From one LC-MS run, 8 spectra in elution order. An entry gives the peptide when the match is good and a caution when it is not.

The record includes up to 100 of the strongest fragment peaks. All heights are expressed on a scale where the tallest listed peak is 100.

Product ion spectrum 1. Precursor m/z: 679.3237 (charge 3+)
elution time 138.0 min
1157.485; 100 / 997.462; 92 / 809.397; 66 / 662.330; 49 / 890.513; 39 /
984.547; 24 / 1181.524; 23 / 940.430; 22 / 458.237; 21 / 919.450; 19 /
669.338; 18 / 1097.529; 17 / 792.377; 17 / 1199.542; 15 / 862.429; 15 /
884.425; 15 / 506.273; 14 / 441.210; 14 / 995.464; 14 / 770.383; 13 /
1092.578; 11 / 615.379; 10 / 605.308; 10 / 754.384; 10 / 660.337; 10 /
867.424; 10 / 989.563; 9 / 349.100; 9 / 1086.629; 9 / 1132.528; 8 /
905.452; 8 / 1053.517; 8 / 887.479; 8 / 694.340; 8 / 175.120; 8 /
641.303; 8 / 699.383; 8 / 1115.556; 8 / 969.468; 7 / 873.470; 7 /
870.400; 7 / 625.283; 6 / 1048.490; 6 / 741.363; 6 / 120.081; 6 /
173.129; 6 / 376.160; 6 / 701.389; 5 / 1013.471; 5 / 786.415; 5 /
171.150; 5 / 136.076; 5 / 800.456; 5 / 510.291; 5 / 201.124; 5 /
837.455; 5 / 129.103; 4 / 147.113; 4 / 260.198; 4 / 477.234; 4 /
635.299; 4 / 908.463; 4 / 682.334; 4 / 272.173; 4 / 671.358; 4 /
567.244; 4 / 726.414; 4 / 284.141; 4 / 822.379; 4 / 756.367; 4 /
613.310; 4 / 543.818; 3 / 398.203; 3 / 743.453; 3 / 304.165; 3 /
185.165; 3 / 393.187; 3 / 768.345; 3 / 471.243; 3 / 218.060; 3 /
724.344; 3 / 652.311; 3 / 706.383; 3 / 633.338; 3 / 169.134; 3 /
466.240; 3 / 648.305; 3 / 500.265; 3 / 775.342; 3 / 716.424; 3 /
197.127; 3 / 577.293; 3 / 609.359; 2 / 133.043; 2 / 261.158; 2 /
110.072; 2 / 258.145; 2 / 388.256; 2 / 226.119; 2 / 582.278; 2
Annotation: y1+ +R (175.12) | y2+ +W[Dioxidation] (393.19) | y3+ +L (506.27) | y4+ +Y (669.34) | y5+ +T (770.38) | y6+ +N (884.43) | y7+ +E (1013.47) | y9+ +GE (1199.54) | b5+ (577.29) | b6+ +M[Oxidation] (724.34) | y2-NH3+ (376.16) | y4-NH3+ (652.31) | y7-H2O+ (995.46) | y9-H2O+ (1181.52) | y10-NH3++ (648.31) | b6-CH4SO+ (660.34) | a2+ (185.17) | Imm-Y (136.08)
Putative peptide: VLYSNM[Oxidation]LGEENTYLW[Dioxidation]R
Estimated probability: 90%
Next best: none

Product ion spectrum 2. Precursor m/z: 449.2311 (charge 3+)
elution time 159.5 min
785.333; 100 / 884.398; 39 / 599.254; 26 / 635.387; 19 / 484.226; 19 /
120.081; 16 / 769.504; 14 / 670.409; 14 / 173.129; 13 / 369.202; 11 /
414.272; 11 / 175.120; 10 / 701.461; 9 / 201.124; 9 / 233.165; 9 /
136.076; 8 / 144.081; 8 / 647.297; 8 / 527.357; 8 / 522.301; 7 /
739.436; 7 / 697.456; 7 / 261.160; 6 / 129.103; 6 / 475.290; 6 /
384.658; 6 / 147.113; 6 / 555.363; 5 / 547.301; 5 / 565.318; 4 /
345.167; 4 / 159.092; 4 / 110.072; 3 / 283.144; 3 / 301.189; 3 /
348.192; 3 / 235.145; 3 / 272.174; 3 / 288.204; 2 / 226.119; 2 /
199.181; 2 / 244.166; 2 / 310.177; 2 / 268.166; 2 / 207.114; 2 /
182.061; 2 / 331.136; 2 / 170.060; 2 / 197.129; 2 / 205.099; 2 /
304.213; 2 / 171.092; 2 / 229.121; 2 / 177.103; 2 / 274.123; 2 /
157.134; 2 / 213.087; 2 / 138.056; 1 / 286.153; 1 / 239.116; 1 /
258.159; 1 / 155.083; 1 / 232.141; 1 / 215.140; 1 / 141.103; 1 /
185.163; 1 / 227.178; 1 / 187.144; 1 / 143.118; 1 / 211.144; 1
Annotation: y1+ +R (175.12) | y3+ +GH (369.20) | y4+ +D (484.23) | y5+ +D (599.25) | y6+ +W (785.33) | y7+ +V (884.40) | b2+ +SL (201.12) | y6-NH3++ (384.66) | a2+ (173.13) | int. LI-CO (199.18) | int. LI (227.18) | int. IF-CO (233.17) | int. VW-CO (258.16) | int. IF (261.16) | int. VW (286.15) | Imm-H (110.07) | Imm-F (120.08) | Imm-W (159.09)
Putative peptide: SLIFVWDDGHR via the M+1 peak
Estimated probability: 98%
Next best: none

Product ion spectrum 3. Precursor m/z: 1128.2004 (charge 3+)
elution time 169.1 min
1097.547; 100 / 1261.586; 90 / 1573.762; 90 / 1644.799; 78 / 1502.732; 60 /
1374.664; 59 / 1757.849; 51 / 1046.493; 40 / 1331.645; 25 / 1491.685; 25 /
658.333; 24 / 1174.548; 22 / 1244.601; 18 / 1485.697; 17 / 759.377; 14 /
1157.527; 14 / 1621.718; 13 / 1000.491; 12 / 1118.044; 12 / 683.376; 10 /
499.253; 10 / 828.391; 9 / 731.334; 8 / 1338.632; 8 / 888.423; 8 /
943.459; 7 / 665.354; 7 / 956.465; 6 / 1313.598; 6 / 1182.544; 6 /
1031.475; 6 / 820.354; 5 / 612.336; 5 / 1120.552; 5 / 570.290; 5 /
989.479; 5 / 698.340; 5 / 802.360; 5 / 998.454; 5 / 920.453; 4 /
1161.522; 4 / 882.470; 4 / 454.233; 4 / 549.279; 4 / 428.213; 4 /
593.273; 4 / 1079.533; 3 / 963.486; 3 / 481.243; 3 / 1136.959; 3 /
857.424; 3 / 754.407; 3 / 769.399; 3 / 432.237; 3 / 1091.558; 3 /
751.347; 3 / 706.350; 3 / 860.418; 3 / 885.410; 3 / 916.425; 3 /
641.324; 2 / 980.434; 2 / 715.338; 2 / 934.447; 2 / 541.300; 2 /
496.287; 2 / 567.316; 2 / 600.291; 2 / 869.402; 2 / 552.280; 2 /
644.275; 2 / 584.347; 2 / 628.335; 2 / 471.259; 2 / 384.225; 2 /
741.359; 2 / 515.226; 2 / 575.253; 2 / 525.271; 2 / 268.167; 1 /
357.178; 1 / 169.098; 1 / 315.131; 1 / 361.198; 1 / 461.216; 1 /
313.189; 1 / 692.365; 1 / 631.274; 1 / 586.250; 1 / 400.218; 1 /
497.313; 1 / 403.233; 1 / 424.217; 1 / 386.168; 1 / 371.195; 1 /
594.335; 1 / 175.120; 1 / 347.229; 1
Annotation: y3+ +SIK (347.23) | y7+ (769.40) | y9+ +SS (943.46) | y10+ +G (1000.49) | y11+ +P (1097.55) | y11++ (549.28) | y12+ +F (1244.60) | y13+ +S (1331.65) | y14+ +C[Carbamidomethyl] (1491.69) | b8+ (731.33) | b12+ (1031.48) | b18+ (1621.72) | y6-NH3+ (665.35) | y11-H2O+ (1079.53) | b4-H2O+ (315.13) | int. PAV (268.17) | int. PAVC[Carbamidomethyl]S (515.23)
Putative peptide: TSGSPPGFSGGVESTTTAPAVC[Carbamidomethyl]SFPGSSSSTFSIK via the M+3 peak
Estimated probability: 90%
Next best: none

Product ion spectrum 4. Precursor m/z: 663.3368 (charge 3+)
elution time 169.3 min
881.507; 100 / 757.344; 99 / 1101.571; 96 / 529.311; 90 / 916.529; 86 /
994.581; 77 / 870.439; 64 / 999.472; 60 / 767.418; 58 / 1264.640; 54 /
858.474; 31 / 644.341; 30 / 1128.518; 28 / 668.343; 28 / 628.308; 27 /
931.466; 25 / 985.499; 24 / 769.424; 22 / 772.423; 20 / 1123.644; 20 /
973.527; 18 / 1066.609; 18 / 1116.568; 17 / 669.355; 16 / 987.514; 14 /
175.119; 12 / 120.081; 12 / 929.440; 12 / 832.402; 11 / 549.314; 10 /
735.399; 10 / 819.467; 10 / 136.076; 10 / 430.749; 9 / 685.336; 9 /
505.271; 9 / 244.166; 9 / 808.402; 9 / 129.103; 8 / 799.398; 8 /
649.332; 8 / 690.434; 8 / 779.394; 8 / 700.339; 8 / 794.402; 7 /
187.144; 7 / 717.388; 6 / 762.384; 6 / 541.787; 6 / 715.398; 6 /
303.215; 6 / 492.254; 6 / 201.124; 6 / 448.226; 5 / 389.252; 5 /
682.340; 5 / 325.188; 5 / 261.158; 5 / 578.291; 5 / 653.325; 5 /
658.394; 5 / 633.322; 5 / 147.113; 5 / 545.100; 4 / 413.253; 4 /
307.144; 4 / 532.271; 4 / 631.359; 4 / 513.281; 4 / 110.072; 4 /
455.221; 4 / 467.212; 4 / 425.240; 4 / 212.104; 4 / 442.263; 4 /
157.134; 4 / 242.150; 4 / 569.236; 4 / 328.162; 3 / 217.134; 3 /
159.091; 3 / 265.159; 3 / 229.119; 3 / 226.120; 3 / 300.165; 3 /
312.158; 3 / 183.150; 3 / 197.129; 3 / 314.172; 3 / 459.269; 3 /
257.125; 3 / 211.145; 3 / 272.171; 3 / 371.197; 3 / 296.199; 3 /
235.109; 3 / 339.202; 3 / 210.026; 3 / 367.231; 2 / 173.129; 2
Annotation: y1+ +R (175.12) | y2+ +K (303.22) | y4+ +PE (529.31) | y4++ (265.16) | y5+ +D (644.34) | y7+ +TL (858.47) | y8+ +E (987.51) | y9+ +E (1116.57) | b4+ (513.28) | b5+ +D (628.31) | b6+ +E (757.34) | b7+ +L (870.44) | b8+ +E (999.47) | b9+ +E (1128.52)
Putative peptide: NRLEDELEETLDPEKR via the M+2 peak
Estimated probability: 99%
Next best: none

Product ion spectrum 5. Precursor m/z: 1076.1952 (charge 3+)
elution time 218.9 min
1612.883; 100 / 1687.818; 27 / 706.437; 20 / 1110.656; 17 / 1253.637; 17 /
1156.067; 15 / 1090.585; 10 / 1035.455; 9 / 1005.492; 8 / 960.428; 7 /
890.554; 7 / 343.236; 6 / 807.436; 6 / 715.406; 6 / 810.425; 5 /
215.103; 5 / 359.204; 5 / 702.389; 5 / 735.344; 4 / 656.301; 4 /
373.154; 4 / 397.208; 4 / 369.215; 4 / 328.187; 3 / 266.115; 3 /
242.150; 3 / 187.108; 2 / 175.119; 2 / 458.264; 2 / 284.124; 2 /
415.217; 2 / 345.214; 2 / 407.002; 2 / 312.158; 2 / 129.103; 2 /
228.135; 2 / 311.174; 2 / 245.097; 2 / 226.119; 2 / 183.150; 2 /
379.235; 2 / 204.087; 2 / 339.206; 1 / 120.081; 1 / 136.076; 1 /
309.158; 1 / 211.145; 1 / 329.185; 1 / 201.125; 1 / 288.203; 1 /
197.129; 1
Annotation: y3+ +PVK (343.24) | y4+ +D (458.26) | y6+ +EK (715.41) | y9+ +EVF (1090.59) | y10+ +Y (1253.64) | y14+ (1687.82) | y20++ (1156.07) | b2+ +DV (215.10) | b3+ +L (328.19) | y1-H2O+ (129.10) | a2+ (187.11) | int. LQS-H2O (311.17) | int. DPV (312.16) | int. LQS (329.19) | int. QPL (339.21) | int. PM[Oxidation]Q (373.15) | int. PLAD (397.21) | Imm-F (120.08) | Imm-Y (136.08)
Putative peptide: DVLQSPM[Oxidation]QPLADNLSTMN[Deamidated]YEVFEKDPVK via the M+1 peak
Estimated probability: 70%
Next best: DVLQSPM[Oxidation]QPLADN[Deamidated]LSTMNYEVFEKDPVK via the M+1 peak [10%]; DVLQSPM[Oxidation]QPLADNLSTMNYEVFEKDPVK via the M+2 peak [5%]
Deamidation and a 13C precursor both add about 1 Da.

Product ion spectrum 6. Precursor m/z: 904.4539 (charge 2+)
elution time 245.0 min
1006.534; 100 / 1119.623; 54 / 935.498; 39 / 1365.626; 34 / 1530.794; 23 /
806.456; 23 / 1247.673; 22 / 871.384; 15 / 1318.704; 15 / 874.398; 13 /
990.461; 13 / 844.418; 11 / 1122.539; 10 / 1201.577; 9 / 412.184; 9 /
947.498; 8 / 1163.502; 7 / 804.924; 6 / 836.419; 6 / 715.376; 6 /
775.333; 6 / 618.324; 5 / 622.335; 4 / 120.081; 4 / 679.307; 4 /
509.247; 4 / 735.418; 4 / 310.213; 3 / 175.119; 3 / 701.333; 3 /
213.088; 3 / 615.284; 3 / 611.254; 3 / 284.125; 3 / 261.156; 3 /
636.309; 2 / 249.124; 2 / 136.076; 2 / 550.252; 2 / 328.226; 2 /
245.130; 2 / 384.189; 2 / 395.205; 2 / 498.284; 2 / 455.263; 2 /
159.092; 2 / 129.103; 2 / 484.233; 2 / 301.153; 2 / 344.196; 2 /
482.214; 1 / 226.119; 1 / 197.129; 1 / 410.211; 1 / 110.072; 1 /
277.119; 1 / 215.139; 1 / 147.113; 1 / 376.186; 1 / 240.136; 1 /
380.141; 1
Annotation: y1+ +R (175.12) | y3+ +GY (395.21) | y4+ +N (509.25) | y5+ +L (622.34) | y6+ +L (735.42) | y7+ +A (806.46) | y8+ +E (935.50) | y9+ +A (1006.53) | y10+ +I (1119.62) | y11+ +Q (1247.67) | y12+ +A (1318.70) | y14+ +PD (1530.79) | b2+ +FE (277.12) | a2+ (249.12) | int. PD (213.09) | int. PDA (284.13) | int. PDAQ (412.18) | Imm-F (120.08) | Imm-Y (136.08)
Putative peptide: FEPDAQIAEALLNGYR via the M+1 peak
Estimated probability: 99%
Next best: none

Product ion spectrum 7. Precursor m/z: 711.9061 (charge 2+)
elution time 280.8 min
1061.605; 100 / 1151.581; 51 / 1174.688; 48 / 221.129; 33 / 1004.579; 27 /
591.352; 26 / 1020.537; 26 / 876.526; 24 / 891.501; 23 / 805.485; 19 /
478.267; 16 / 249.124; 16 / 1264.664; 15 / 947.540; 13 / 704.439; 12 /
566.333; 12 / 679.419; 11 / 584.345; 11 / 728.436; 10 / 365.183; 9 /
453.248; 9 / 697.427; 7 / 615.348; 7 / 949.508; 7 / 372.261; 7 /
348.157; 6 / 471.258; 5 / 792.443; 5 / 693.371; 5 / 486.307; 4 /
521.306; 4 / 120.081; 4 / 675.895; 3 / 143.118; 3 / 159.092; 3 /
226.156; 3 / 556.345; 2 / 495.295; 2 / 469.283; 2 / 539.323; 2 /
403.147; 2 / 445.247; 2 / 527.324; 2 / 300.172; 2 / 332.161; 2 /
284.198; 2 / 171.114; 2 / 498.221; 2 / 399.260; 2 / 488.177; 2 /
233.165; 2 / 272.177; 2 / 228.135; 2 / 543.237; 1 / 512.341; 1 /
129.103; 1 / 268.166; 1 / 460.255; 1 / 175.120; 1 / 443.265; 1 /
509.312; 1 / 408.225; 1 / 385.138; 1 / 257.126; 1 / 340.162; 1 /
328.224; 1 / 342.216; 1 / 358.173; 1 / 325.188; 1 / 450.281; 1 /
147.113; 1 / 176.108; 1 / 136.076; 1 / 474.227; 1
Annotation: y1+ +K (147.11) | y2+ +W[Dioxidation] (365.18) | y3+ +L (478.27) | y4+ +L (591.35) | y5+ +L (704.44) | y6+ +T (805.49) | y7+ +A (876.53) | y9+ +GA (1004.58) | y10+ +G (1061.61) | y11+ +L (1174.69) | b2+ +TF (249.12) | y1-H2O+ (129.10) | y2-NH3+ (348.16) | y3-H2O+ (460.26) | a2+ (221.13) | int. LG-CO (143.12) | int. LG (171.11) | int. LGG (228.14) | int. GGAA (257.13) | int. TLL (328.22) | int. LW[Dioxidation] (332.16) | int. ATLL (399.26) | int. LLW[Dioxidation] (445.25) | Imm-F (120.08) | Imm-W (159.09)
Putative peptide: TFLGGAATLLLW[Dioxidation]K
Estimated probability: 90%
Next best: none

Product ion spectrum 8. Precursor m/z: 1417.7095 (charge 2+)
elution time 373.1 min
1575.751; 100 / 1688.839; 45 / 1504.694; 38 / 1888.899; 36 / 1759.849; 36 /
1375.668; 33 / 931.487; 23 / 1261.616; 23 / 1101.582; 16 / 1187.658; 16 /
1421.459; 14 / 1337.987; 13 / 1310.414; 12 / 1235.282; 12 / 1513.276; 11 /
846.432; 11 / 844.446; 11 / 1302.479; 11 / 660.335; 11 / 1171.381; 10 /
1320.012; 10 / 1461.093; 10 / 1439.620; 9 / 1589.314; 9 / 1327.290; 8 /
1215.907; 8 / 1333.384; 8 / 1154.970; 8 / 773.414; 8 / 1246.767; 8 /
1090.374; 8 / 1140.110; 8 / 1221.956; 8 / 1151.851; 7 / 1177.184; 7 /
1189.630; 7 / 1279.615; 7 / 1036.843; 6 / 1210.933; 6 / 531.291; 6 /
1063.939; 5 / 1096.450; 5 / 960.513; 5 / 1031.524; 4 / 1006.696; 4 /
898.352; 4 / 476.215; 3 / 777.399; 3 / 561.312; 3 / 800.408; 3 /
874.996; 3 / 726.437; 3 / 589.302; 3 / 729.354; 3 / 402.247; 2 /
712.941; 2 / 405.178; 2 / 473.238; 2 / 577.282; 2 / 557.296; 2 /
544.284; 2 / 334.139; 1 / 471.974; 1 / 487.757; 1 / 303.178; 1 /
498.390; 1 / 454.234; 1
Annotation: y2+ +QR (303.18) | y3+ +V (402.25) | y4+ +E (531.29) | y5+ +E (660.34) | y6+ +I (773.41) | y7+ +A (844.45) | y8+ +S (931.49) | y10+ +GL (1101.58) | y11+ +C[Carbamidomethyl] (1261.62) | y12+ +N (1375.67) | y13+ +E (1504.69) | y14+ +A (1575.75) | y15+ +L (1688.84) | y16+ +A (1759.85) | y17+ +E (1888.90) | b4+ (405.18) | b5+ +A (476.22) | b6+ +L (589.30) | b9+ +TGV (846.43) | b8-H2O+ (729.35) | int. FAD (334.14)
Putative peptide: AFADALTGVVEALAENC[Carbamidomethyl]GLSAIEEVQR via the M+1 peak
Estimated probability: 99%
Next best: none

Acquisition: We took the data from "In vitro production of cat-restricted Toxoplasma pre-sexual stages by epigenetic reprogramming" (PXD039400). Species in the dataset: Homo sapiens and Toxoplasma gondii RH. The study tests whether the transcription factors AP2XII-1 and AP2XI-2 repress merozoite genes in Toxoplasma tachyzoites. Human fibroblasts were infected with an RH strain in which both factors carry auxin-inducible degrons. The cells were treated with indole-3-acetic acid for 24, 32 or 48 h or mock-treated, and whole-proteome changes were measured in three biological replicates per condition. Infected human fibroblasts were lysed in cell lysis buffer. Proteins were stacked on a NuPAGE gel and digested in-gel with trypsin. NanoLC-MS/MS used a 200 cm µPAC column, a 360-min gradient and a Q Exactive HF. Conditions of this sample: strain: RH AP2XII-1 mAID / AP2XI-2 mAID; material: infected human foreskin fibroblast cells; genotype: AP2XII-1 and AP2XI-2 conditional double knockdown (auxin-inducible degron); treatment: indole-3-acetic acid (AP2 depletion); time: 48 h; medium: DMEM with 10% fetal bovine serum. The sample was digested using trypsin. These spectra were measured on Q Exactive HF.